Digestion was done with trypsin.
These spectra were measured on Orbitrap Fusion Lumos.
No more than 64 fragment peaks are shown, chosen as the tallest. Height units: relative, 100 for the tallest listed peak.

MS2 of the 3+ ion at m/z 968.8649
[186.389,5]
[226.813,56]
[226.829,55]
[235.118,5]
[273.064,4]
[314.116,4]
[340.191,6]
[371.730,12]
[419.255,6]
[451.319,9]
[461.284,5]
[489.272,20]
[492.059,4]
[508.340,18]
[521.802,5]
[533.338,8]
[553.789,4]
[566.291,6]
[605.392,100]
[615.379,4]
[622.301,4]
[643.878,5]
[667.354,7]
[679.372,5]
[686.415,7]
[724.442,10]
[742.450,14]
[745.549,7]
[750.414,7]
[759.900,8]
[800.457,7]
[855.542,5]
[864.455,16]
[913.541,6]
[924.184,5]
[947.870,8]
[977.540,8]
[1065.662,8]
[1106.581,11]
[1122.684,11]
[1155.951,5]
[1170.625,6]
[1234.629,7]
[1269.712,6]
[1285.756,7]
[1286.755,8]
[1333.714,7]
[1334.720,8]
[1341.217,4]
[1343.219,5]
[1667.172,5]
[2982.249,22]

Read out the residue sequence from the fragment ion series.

The neutral mass is 2903.573 Da for the 3+ precursor at m/z 968.8649.

y series, read from the C-terminus, beginning at water plus a proton (19.018):
y1 451.319: +432.301 = K(+304.21)
y2 508.340: +57.021 = G
y3 605.392: +97.052 = P
y4 742.450: +137.058 = H
y5 855.542: +113.092 = L/I
y7 1065.662: +210.120 = possibly L/I + P (order not shown)
y8 1122.684: +57.022 = G
y9 1285.756: +163.072 = Y
Last y ion to MH+: 1618.82 = a gap (residues unknown)

b series, N-terminal end first, starting from the mass of a proton (1.007):
b1 419.255: +418.248 = N with the terminal +304.21
b2 566.291: +147.036 = M(+15.99)
b3 679.372: +113.081 = L/I
b4 750.414: +71.042 = A
b5 864.455: +114.041 = N
b6 977.540: +113.085 = L/I
b7 1106.581: +129.041 = E
b8 1234.629: +128.048 = Q
b9 1333.714: +99.085 = V

b 1333.714 plus y 1285.756 differs from the neutral mass plus two protons by 286.12 = a gap (residues unknown)

Combined: (+304.21)-NM(+15.99)LANLEQV(286.12 Da)YG(210.120 Da)LHPGK(+304.21). These steps give only the mass of each gap. Read L as L or I.

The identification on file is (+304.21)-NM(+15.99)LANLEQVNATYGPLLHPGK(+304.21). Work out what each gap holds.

- NAT: calculated 286.128, observed 286.12
- PL: calculated 210.137, observed 210.120
The whole peptide comes to 2903.582 Da, against 2903.573 measured.

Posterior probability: 0.99
Fragment annotation:
m/z 451.32: y1
m/z 508.34: y2
m/z 605.39: y3
m/z 742.45: y4
m/z 371.73: y4 2+
m/z 855.54: y5
m/z 1065.66: y7
m/z 533.34: y7 2+
m/z 1122.68: y8
m/z 1285.76: y9
m/z 419.26: b1
m/z 566.29: b2
m/z 679.37: b3
m/z 750.41: b4
m/z 864.46: b5
m/z 977.54: b6
m/z 1106.58: b7
m/z 1234.63: b8
m/z 1333.71: b9
m/z 724.44: y4-H2O
m/z 615.38: b3-CH4SO
m/z 686.42: b4-CH4SO
m/z 800.46: b5-CH4SO
m/z 913.54: b6-CH4SO
m/z 1269.71: b9-CH4SO
m/z 235.12: int HP
m/z 461.28: int PLLH
m/z 1286.76: y9 isotope
m/z 1334.72: b9 isotope